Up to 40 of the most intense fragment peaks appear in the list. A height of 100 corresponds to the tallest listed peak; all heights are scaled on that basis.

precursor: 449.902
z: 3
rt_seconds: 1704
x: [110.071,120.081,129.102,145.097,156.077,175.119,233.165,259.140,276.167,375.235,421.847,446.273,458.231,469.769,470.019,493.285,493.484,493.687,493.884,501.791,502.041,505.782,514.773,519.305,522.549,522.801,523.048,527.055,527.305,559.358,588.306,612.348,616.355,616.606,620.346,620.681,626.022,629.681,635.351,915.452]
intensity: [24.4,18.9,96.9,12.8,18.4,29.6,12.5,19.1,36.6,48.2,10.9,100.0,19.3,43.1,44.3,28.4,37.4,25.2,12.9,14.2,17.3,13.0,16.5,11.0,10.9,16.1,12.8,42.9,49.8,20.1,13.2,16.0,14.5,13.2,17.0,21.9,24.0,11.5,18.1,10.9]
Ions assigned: 156.08 (y1 +H) | 915.45 (y7) | 458.23 (y7^2) | 514.77 (y8^2 +I) | 588.31 (y9^2 +F) | 145.10 (a2) | 110.07 (imm. H) | 120.08 (imm. F)
Best match: ATFITDHIRHH
Confidence: 0.90
Not ruled out: -
Elemental formula: C60H90N20O16
Theoretical neutral mass: 1346.6844 Da
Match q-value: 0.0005
Source protein: S-formylglutathione hydrolase (ESD, P10768)
Location: 266-276
Protein's organism: Homo sapiens

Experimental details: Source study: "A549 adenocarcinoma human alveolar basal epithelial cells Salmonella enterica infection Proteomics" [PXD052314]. Species in the dataset: Escherichia coli and Homo sapiens. Experimental condition: strain: A549; material: cells. Enzyme: none (no digestion step). Run on Orbitrap Exploris 480, fragmented with HCD.